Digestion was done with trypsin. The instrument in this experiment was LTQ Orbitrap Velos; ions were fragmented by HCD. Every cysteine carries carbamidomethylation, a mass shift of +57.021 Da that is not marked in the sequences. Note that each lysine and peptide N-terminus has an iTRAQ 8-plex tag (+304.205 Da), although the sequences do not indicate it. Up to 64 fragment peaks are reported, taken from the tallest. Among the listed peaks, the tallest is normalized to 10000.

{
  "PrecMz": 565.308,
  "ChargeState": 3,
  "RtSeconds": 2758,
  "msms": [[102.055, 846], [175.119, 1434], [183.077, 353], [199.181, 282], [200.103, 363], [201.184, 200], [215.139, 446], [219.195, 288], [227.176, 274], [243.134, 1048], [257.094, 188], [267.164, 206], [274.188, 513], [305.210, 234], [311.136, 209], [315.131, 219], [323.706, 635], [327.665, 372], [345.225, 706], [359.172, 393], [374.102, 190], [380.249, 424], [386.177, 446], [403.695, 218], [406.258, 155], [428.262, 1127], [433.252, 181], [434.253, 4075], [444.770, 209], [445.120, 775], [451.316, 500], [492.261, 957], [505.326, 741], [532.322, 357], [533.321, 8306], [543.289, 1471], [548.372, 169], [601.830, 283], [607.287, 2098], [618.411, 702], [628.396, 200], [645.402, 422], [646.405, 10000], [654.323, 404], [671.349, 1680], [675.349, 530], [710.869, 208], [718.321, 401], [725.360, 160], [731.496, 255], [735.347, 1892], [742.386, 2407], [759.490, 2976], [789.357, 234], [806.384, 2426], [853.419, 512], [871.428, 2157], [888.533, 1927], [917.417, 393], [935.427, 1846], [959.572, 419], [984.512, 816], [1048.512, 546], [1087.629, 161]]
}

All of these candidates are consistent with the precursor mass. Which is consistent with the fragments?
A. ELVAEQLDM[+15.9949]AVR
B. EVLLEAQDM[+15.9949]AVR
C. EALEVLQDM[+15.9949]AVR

EVLLEAQDM[+15.9949]AVR, choice B.

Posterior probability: 99%
Assigned peaks:
ion	m/z
Imm-E	102.055
y1	175.119
int(LL-CO)	199.181
int(AQ)	200.103
int(LE-CO)	215.139
int(LL)	227.176
int(LE)	243.134
y2	274.188
cleaved tag	305.210
int(AQD)	315.131
y3	345.225
y6-H2O++	359.172
y7++	403.695
a1	406.258
y4-CH4SO	428.262
b1	434.253
y4	492.261
a2	505.326
b2	533.321
y5-CH4SO	543.289
y5	607.287
a3	618.411
b3-H2O	628.396
b3	646.405
y6-CH4SO	671.349
y6-NH3	718.321
a4	731.496
y6	735.347
y7-CH4SO	742.386
b4	759.490
y7-NH3	789.357
y7	806.384
y8-CH4SO	871.428
b5	888.533
y8-H2O	917.417
y8	935.427
b6	959.572
y9-CH4SO	984.512
y9	1048.512
b7	1087.629